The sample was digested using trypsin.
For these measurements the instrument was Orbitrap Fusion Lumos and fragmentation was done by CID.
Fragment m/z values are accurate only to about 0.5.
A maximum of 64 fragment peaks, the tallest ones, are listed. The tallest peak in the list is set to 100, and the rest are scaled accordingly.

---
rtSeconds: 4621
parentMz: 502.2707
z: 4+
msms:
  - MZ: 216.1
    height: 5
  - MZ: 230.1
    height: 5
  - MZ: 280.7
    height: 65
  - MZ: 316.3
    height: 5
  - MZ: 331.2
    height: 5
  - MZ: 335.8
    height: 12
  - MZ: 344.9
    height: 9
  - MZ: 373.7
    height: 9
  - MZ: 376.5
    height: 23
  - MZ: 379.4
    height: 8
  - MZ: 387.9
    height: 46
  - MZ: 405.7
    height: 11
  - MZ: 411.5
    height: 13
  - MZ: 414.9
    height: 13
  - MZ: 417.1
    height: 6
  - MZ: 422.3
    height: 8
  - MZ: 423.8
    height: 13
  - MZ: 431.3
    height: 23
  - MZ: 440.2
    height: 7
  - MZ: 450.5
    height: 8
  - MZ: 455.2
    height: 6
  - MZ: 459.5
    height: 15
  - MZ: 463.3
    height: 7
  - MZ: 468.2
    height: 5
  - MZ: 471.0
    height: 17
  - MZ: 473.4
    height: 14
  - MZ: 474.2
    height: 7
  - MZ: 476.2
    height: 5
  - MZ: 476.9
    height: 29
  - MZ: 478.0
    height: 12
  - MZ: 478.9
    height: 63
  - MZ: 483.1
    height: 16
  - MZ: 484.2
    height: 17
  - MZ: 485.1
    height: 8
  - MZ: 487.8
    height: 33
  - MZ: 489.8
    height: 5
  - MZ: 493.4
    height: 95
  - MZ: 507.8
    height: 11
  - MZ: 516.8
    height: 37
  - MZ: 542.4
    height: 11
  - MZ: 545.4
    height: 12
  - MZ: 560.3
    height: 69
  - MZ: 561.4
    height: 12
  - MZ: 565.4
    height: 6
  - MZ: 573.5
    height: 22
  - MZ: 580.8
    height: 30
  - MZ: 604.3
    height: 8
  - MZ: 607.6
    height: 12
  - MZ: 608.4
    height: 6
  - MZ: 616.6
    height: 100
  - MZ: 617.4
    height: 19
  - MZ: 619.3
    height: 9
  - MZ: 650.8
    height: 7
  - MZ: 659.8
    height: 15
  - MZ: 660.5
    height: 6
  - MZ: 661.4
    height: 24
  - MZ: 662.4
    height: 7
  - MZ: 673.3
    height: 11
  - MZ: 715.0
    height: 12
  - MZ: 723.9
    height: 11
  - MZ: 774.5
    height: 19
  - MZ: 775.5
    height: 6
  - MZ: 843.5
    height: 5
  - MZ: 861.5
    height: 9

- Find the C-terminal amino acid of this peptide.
  Lysine [K].

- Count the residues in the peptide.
  The peptide is 15 residues long.

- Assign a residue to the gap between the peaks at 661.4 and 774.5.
  The gap amounts to 113.1; the matching residue is leucine or isoleucine (L/I) at residue mass 113.1.

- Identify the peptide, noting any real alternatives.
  {"(tmt)-DMQGLSLDAASQPSK(tmt)": "secure, 99%"}

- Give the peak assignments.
  y2+ = 463.3, y3+ = 560.3, y3++ = 280.7, y6++ = 423.8, y7++ = 459.5, y8++ = 516.8, y9++ = 573.5, y11++ = 673.3, b2+ = 476.2, b3+ = 604.3, b4+ = 661.4, b5+ = 774.5, b6+ = 861.5, b7++ = 487.8, b8++ = 545.4, b9++ = 580.8, b10++ = 616.6, b11++ = 659.8, b12++ = 723.9, y3-H2O+ = 542.4, b6-H2O+ = 843.5, b7-H2O++ = 478.9, b11-H2O++ = 650.8, b12-H2O++ = 715.0, y3+ isotope = 561.4, b4+ isotope = 662.4

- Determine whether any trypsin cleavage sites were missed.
  There are none.